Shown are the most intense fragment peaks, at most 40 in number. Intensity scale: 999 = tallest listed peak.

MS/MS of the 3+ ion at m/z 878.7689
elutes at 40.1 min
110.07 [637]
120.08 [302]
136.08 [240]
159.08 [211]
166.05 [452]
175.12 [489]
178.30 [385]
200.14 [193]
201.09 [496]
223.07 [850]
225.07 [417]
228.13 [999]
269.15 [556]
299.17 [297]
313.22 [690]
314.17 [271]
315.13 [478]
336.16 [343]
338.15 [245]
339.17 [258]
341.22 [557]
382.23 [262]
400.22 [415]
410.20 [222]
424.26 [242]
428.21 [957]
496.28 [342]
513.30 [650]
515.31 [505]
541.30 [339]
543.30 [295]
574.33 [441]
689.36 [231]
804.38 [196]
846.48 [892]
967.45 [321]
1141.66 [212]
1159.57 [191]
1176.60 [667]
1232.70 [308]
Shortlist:
1) RLQSLSQTFDPLSGHYDDGGVSVR (90%)
Formula: C113H176N34O39
Precursor mass error: +0.6 ppm
Explained intensity: 22%
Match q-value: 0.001
Species: Scylla paramamosain
Observed mass: 2633.285 Da
Cleavage: one end was not made by the enzyme
Ion assignments: H immonium = 110.07, F immonium = 120.08, Y immonium = 136.08, y1 = 175.12, y6 = 574.33, y7 = 689.36, y8 = 804.38, y9 = 967.45, b10-NH3 = 1159.57, b10 = 1176.60

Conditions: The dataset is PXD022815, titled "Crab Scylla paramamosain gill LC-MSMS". Taxon: Scylla paramamosain. Label-free proteomics of mud crab gills to study responses to low (5 ppt) and high (33 ppt) salinity compared with 25 ppt control, after 6 hours and 10 days of exposure. Three individuals per group were sampled. Proteins were digested with trypsin. Spectra from Orbitrap Fusion Lumos, fragmentation method HCD.